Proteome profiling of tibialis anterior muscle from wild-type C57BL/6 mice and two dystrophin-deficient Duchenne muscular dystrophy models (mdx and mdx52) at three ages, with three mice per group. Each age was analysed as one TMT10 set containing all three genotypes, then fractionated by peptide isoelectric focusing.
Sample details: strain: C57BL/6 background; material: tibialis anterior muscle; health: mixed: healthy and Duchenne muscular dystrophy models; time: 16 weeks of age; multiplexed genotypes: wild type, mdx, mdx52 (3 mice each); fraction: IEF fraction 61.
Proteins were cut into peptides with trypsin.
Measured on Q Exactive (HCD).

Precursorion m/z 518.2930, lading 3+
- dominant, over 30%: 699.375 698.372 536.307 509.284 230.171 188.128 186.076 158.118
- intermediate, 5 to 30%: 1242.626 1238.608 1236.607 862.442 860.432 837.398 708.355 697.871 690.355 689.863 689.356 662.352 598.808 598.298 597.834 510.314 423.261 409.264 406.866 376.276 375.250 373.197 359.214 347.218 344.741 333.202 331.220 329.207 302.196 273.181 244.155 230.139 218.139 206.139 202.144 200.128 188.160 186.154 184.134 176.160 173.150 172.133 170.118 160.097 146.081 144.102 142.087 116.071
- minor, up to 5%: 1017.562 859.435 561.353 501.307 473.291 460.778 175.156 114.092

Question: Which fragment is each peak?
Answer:
376.276,y1 +K(tmt)
536.307,y2 +C(cam)
708.355,y4 +GD
837.398,y5 +E
597.834,y6^2+ +K(tmt)
359.214,b1 +(tmt)-E
423.261,b3^2+ +K(tmt)E
1017.562,b5 +GD
509.284,b5^2+
331.220,a1
230.171,cleaved tag

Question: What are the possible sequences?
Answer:
* (tmt)-EK(tmt)EGDC(cam)K(tmt) (firm, 98%)

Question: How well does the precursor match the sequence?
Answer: Referenced to the computed m/z of 518.2918, the error is +2.3 ppm.